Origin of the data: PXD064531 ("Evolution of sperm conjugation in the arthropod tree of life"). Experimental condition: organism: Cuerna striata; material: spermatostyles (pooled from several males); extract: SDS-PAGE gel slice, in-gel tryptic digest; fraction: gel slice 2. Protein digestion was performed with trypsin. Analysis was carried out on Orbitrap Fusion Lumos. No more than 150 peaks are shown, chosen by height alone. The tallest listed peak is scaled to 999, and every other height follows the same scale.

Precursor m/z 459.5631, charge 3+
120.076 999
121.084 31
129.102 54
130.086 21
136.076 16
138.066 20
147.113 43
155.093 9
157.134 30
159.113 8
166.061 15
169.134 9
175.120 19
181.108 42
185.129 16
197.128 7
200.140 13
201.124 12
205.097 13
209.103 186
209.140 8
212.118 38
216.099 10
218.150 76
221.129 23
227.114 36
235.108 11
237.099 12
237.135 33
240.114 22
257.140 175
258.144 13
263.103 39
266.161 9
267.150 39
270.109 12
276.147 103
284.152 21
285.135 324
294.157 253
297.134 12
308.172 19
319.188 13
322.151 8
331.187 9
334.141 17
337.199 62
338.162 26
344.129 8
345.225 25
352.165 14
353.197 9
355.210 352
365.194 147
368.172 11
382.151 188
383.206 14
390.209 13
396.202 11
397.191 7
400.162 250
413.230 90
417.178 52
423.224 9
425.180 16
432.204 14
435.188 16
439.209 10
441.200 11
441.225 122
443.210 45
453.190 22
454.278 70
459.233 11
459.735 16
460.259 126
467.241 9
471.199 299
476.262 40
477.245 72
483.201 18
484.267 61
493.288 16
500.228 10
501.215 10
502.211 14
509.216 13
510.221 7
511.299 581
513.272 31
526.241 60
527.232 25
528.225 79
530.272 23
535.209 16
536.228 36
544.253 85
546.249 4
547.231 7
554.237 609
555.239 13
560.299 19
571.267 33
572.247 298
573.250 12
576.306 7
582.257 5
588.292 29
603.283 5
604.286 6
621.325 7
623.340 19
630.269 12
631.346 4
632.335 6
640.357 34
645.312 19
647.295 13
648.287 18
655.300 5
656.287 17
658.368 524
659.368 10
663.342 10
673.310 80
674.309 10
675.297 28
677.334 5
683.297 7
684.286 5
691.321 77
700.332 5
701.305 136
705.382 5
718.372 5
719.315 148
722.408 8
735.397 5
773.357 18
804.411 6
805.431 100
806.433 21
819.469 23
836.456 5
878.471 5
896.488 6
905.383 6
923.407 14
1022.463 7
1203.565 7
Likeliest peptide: HFDATFFGVHAK
Chance of being right: 99%
Next best: none close
Modified residues: none | Chemical formula: C66H89N17O16 | Monoisotopic mass: 1375.6673 Da | Precursor error: +0.1 ppm | Matched intensity: 64% | Backbone bonds with an ion: 10 of 11 | Precursor neutral mass: 1375.667 Da | Residues whose order the peaks leave open: H1-F2
Matched peaks: y1-H2O at 129.102, y1-NH3 at 130.086, y1 at 147.113, int HA-CO at 181.108, y2-H2O at 200.140, y2-NH3 at 201.124, int FG at 205.097, int HA at 209.103, int VH-CO at 209.140, y2 at 218.150, int FD-CO at 235.108, int VH at 237.135, a2 at 257.140, a2+i at 258.144, int FD at 263.103, b2 at 285.135, int GVH at 294.157, int VHA at 308.172, int FDA at 334.141, y3-H2O at 337.199, int FFG at 352.165, y3 at 355.210, int GVHA at 365.194, b3-H2O at 382.151, b3 at 400.162, int FDAT at 435.188, int FGVH at 441.225, b4-H2O at 453.190, y4 at 454.278, b4 at 471.199, y5 at 511.299, a5 at 544.253, b5-H2O at 554.237, b5-H2O+i at 555.239, b10-H2O(2+) at 571.267, b5 at 572.247, b5+i at 573.250, y6 at 658.368, y6+i at 659.368, a6 at 691.321, b6-H2O at 701.305, b6 at 719.315, y7 at 805.431, y7+i at 806.433, b8 at 923.407